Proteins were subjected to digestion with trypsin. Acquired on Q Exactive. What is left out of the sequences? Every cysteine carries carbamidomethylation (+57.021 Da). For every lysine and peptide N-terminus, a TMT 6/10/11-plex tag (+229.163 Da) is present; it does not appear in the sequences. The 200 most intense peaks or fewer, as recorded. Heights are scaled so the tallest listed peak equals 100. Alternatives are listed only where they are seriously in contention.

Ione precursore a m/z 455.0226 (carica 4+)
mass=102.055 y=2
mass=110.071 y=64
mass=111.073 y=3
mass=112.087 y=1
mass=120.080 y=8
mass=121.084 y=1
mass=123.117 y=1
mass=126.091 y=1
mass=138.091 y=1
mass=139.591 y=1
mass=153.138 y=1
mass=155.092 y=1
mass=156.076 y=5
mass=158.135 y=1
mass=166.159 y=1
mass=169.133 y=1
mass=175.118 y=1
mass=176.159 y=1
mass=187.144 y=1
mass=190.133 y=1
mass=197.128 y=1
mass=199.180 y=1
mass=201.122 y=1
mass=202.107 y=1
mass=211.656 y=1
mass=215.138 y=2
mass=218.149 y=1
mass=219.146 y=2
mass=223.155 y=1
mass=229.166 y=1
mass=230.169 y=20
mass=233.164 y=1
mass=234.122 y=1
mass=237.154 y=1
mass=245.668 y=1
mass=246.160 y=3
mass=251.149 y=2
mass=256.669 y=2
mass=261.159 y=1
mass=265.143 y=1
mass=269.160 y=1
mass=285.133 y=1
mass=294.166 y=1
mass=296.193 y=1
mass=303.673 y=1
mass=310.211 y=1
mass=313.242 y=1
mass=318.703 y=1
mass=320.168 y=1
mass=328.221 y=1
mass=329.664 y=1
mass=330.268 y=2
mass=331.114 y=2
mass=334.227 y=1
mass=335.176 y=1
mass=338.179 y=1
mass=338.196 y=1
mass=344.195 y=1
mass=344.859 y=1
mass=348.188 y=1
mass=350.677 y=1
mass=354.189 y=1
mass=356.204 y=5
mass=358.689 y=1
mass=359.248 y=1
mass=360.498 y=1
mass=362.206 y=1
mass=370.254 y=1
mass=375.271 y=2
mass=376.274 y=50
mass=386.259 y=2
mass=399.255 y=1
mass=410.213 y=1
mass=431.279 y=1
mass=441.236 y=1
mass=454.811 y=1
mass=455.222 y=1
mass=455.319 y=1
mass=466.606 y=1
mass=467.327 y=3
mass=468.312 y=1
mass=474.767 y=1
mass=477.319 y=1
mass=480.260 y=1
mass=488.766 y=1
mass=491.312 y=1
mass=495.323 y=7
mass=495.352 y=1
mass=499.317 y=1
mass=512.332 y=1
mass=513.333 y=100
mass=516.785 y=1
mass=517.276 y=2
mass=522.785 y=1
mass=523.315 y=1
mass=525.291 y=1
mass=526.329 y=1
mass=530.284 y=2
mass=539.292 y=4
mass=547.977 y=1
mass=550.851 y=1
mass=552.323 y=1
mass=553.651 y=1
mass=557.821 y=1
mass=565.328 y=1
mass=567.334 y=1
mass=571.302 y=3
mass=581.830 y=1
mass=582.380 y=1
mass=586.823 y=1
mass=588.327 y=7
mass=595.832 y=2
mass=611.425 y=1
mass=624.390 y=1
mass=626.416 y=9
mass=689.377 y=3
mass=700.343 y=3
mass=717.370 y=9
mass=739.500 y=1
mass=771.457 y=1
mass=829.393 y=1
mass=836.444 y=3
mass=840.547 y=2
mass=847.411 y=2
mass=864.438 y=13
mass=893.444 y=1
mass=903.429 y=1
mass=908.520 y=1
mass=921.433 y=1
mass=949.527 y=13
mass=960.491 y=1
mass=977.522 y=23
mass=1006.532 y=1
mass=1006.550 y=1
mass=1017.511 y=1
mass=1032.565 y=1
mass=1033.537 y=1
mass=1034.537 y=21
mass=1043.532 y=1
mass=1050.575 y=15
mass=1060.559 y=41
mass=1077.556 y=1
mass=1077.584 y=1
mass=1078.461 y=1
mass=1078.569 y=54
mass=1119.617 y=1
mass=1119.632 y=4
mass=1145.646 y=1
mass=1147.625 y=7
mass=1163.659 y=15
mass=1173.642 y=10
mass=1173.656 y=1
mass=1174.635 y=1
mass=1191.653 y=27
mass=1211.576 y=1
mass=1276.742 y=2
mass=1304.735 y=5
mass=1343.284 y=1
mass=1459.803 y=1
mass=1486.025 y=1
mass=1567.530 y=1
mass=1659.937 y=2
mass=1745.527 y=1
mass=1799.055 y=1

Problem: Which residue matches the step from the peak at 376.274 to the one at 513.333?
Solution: The separation is 137.059, consistent with histidine (H) at residue mass 137.059.

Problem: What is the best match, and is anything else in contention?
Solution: SRDEFLTLIHK
Probability: 0.99

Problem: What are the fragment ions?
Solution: {"102.055": "imm. E", "110.071": "imm. H", "111.073": "imm. H iso1", "112.087": "imm. R-NH3", "120.080": "imm. F", "121.084": "imm. F iso1", "187.144": "LT-CO internal", "197.128": "LT-H2O internal", "215.138": "LT internal", "223.155": "IH-CO internal", "230.169": "whole tag", "233.164": "FL-CO internal", "237.154": "b2 2+", "251.149": "IH internal", "261.159": "FL internal", "310.211": "LTL-H2O internal", "328.221": "LTL internal", "344.195": "FLT-H2O internal", "350.677": "b4-NH3 2+", "359.248": "y1-NH3", "362.206": "FLT internal", "370.254": "y4 2+", "376.274": "y1", "468.312": "y6-H2O 2+", "477.319": "y6 2+", "480.260": "b6-H2O 2+", "495.323": "y2-H2O", "513.333": "y2", "550.851": "y7 2+", "571.302": "b3-NH3", "588.327": "b3", "626.416": "y3", "689.377": "a4", "700.343": "b4-NH3", "717.370": "b4", "739.500": "y4", "836.444": "a5", "840.547": "y5", "847.411": "b5-NH3", "864.438": "b5", "949.527": "a6", "960.491": "b6-NH3", "977.522": "b6", "1050.575": "a7", "1060.559": "b7-H2O", "1078.569": "b7", "1163.659": "a8", "1173.642": "b8-H2O", "1174.635": "b8-H2O iso1", "1191.653": "b8", "1276.742": "a9", "1304.735": "b9"}

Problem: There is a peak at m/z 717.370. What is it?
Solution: m/z 717.370: b4, the first 4 residues (SRDE), charge 1+.

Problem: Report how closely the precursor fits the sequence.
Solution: The calculated m/z is 455.0226, so the error is 0.0 ppm.